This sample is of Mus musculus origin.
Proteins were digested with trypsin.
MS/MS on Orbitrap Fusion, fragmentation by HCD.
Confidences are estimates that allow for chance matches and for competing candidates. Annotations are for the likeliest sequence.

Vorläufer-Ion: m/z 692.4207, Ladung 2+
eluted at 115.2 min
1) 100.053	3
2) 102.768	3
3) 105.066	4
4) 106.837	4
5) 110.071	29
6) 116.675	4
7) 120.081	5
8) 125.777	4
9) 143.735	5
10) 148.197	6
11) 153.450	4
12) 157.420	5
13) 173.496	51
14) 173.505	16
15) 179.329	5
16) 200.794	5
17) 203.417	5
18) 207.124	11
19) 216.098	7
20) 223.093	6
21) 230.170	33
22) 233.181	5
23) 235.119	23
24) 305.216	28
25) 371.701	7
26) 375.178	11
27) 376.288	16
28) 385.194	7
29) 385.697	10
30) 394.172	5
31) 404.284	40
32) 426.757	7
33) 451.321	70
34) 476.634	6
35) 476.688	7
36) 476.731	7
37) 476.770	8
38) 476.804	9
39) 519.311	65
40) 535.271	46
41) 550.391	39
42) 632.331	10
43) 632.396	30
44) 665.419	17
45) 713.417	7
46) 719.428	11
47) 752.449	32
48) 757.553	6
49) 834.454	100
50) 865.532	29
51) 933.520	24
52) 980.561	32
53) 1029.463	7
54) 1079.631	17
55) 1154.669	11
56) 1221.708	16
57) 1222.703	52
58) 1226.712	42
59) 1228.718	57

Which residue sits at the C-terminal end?
Lysine (K)

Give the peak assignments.
305.216 intact tag, 376.288 a(1), 404.284 b(1), 451.321 y(1), 519.311 b(2), 550.391 y(2), 632.396 b(3), 665.419 y(3), 719.428 b(4), 752.449 y(4), 834.454 b(5), 865.532 y(5), 933.520 b(6), 980.561 y(6)

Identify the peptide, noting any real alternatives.
#1 [+304.2071]-VDISDVK[+304.2071]	99%

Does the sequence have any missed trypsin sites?
None were missed.

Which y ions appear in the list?
y1, y2, y3, y4, y5 and y6.

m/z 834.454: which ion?
Ion: b(5). m/z: 834.454. Corresponds to the first 5 residues (VDISD), charge 1+.

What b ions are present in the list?
b1, b2, b3, b4, b5 and b6.